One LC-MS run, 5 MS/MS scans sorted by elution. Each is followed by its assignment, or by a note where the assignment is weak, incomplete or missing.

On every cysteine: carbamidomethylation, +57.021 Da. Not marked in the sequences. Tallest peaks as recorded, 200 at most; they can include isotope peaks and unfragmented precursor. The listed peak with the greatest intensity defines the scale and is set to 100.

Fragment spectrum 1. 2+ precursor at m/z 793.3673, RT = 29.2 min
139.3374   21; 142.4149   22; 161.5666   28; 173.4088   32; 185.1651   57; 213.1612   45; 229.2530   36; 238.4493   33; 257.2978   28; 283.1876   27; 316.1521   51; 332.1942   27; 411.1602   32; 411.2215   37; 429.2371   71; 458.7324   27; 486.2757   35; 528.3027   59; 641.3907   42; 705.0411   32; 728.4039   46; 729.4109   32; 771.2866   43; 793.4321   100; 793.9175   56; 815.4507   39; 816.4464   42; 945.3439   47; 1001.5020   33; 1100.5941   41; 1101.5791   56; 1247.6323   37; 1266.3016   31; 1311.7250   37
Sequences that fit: unidentified

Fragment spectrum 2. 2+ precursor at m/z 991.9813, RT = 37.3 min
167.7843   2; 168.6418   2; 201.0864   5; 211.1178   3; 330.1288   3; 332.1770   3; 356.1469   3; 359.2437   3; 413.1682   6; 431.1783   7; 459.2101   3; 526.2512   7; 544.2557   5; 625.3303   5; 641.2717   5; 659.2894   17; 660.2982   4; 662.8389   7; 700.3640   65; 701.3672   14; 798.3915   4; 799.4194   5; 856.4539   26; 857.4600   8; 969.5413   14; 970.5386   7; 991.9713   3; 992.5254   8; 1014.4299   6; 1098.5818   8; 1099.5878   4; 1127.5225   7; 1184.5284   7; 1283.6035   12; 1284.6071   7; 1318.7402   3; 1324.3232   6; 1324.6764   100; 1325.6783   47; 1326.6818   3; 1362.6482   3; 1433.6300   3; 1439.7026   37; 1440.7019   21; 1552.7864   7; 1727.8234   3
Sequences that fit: unidentified
Seems to contain ions of: AEETLDPEQLGVPEDAIR (2+), giving 201.09 is b2, 330.13 is b3, 431.18 is b4, 659.29 is b6, 700.36 is y6, 856.45 is y8, 969.54 is y9

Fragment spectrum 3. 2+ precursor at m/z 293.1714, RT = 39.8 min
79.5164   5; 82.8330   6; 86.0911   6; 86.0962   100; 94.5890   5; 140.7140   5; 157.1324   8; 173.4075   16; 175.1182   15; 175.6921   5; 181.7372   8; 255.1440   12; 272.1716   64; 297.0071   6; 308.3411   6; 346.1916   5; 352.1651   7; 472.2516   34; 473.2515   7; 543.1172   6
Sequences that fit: no reliable match

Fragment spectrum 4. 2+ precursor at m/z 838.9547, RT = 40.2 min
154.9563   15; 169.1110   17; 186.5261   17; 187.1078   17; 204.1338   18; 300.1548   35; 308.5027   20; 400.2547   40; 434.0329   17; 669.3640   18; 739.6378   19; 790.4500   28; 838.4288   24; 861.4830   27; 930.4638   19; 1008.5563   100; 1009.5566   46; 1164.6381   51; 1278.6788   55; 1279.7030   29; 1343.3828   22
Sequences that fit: no confident match

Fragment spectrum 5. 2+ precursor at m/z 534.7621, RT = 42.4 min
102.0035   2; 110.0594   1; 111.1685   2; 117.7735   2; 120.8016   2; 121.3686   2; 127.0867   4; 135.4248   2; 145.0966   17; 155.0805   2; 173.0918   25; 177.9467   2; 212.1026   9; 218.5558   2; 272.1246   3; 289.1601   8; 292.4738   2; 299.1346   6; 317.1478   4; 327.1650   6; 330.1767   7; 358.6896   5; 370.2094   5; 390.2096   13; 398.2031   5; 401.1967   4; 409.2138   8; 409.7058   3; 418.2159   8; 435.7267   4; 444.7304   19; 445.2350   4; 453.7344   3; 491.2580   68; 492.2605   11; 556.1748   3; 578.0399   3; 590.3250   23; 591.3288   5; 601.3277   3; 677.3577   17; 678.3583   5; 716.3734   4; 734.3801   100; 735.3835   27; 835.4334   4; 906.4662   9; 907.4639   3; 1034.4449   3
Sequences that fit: none found

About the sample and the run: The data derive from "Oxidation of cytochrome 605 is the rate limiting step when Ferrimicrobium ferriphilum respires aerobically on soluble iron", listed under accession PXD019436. Derived from Ferrimicrobium acidiphilum DSM 19497. Experimental condition: strain: DSM 19497; material: cells. Digest: trypsin. The fragmentation method was HCD, and the measurements were made on Orbitrap Fusion.